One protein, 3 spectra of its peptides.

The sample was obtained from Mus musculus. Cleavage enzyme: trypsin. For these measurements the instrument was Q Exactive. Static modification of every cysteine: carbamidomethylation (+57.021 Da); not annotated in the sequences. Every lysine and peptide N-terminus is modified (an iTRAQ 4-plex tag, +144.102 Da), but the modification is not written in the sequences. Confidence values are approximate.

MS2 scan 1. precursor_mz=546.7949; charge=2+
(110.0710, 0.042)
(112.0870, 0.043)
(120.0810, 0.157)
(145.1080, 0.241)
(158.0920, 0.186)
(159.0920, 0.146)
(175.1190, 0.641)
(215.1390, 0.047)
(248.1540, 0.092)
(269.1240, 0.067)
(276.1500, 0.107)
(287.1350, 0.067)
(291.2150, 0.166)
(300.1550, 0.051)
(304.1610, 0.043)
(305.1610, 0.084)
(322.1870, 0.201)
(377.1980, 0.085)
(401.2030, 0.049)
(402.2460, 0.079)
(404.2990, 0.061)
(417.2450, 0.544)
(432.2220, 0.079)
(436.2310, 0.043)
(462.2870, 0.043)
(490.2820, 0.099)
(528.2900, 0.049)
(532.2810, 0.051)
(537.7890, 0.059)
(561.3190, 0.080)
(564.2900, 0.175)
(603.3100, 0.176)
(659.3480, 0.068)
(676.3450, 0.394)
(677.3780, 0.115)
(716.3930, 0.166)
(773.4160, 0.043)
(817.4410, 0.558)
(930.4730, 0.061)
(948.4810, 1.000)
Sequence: MTLADIER (prob. 99%)
Explained peaks:
mz,ion
112.0870,R-NH3 immonium
145.1080,whole tag
158.0920,y(1)-NH3
175.1190,y(1)
215.1390,internal TL
248.1540,a(1)
276.1500,b(1)
287.1350,y(2)-NH3
300.1550,internal LAD
304.1610,y(2)
377.1980,b(2)
401.2030,internal TLAD
417.2450,y(3)
462.2870,a(3)
490.2820,b(3)
537.7890,precursor-H2O^2+
561.3190,b(4)
603.3100,y(5)
676.3450,b(5)
716.3930,y(6)
817.4410,y(7)

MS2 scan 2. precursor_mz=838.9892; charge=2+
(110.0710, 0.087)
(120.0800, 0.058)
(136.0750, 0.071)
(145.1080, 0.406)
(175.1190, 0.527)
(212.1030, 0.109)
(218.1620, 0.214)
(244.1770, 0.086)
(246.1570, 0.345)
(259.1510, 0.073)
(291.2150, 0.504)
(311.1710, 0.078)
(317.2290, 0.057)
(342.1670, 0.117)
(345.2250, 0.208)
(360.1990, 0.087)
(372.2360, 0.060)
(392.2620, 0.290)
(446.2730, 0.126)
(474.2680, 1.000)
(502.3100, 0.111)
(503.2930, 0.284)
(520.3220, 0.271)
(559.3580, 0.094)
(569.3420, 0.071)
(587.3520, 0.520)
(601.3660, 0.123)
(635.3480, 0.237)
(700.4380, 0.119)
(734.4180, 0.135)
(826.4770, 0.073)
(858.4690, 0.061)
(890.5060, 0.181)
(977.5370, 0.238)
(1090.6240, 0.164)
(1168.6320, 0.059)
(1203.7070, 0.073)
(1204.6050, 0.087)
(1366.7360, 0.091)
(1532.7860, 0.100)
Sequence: TVELLSGVVDQTK (prob. 99%)
Explained peaks:
mz,ion
145.1080,whole tag
218.1620,a(1)
246.1570,b(1)
291.2150,y(1)
317.2290,a(2)
345.2250,b(2)
392.2620,y(2)
446.2730,a(3)
474.2680,b(3)
502.3100,y(3)-H2O
503.2930,y(3)-NH3
520.3220,y(3)
559.3580,a(4)
569.3420,b(4)-H2O
587.3520,b(4)
635.3480,y(4)
700.4380,b(5)
734.4180,y(5)
826.4770,b(7)-H2O
890.5060,y(7)
977.5370,y(8)
1090.6240,y(9)
1203.7070,y(10)

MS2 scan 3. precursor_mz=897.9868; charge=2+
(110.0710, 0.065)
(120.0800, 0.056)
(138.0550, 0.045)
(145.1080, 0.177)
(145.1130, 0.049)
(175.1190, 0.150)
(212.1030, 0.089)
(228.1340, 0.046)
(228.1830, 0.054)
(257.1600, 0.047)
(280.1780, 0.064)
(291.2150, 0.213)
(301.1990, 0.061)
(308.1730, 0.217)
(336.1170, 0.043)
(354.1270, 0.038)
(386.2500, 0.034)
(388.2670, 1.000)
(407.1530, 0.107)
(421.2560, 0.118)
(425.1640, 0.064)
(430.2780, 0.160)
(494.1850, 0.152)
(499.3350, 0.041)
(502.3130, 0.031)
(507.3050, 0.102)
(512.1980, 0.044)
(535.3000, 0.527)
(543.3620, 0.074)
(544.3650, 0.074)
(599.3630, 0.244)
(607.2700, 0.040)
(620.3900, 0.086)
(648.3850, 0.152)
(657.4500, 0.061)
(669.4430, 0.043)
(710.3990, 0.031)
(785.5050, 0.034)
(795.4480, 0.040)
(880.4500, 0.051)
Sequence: YLNIFGESQPNPK (prob. 99%)
Explained peaks:
mz,ion
120.0800,F immonium
145.1080,whole tag
212.1030,internal PN
228.1340,internal LN
280.1780,a(1)
291.2150,y(1)
308.1730,b(1)
388.2670,y(2)
421.2560,b(2)
502.3130,y(3)
507.3050,a(3)
535.3000,b(3)
599.3630,y(4)
620.3900,a(4)
648.3850,b(4)
710.3990,y(5)-NH3
795.4480,b(5)

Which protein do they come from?
Electrogenic aspartate/glutamate antiporter SLC25A13, mitochondrial (Slc25a13, Q9QXX4).

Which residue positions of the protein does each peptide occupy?
YLNIFGESQPNPK (44-56), TVELLSGVVDQTK (57-69), MTLADIER (285-292).

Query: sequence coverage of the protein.
Coverage by residue: 34 of 676 (5%).